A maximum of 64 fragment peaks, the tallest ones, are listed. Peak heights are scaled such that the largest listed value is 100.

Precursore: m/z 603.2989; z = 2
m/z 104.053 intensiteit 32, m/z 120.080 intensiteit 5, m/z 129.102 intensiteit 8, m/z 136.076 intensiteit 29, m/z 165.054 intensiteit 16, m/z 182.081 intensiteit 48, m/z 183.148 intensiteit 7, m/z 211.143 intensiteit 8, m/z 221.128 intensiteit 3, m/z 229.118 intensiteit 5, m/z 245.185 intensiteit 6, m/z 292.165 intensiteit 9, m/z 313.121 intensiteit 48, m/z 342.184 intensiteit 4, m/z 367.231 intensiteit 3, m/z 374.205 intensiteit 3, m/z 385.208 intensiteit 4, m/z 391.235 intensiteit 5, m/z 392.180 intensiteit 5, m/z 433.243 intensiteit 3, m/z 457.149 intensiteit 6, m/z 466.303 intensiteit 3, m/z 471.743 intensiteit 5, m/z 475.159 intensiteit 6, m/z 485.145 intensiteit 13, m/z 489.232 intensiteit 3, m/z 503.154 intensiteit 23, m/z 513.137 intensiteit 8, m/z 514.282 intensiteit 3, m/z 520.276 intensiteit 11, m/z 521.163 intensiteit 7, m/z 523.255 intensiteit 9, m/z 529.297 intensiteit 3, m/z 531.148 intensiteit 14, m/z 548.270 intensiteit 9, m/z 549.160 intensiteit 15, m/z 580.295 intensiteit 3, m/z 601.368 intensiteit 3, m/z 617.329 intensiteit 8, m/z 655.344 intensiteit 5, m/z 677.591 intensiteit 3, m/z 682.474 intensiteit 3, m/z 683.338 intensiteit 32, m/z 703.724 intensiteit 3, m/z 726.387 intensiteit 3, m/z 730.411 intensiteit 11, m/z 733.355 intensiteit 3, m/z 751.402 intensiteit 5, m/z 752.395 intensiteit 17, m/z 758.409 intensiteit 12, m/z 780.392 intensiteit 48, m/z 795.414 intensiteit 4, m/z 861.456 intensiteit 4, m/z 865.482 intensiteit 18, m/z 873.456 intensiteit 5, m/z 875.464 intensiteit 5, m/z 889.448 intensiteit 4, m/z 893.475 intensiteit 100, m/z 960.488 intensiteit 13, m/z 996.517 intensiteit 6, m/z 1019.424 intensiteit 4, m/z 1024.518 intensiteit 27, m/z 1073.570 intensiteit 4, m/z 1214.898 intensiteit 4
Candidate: YKVEYPIMY
How sure: confident
Modifications: none; Chemical formula: C59H84N10O15S; Calculated monoisotopic mass: 1204.5838 Da; Mass error: -0.5 ppm; Matched intensity: 65%; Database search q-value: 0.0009; Protein match: Glutathione S-transferase 3, mitochondrial (MGST3, O14880); Residues: 36-44; Precursor neutral mass: 1204.583 Da
Labelled peaks:
893.475	b7
182.081	y1
780.392	b6
313.121	y2
104.053	immonium M
683.338	b5
136.076	immonium Y
1024.518	b8
865.482	a7
752.395	a6
520.276	b4
292.165	b2
523.255	y4
211.143	internal-PI
183.148	internal-PI-CO
996.517	a8
875.464	b7-H2O
392.180	internal-VEY
655.344	a5
229.118	internal-VE
391.235	b3
342.184	internal-PIM
489.232	internal-VEYP
374.205	b3-NH3

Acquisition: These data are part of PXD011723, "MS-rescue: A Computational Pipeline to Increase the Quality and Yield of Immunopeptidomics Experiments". Material from Homo sapiens was analysed. Digestion protocol: none (no protease). Measurements were performed with Orbitrap Fusion Lumos as the instrument.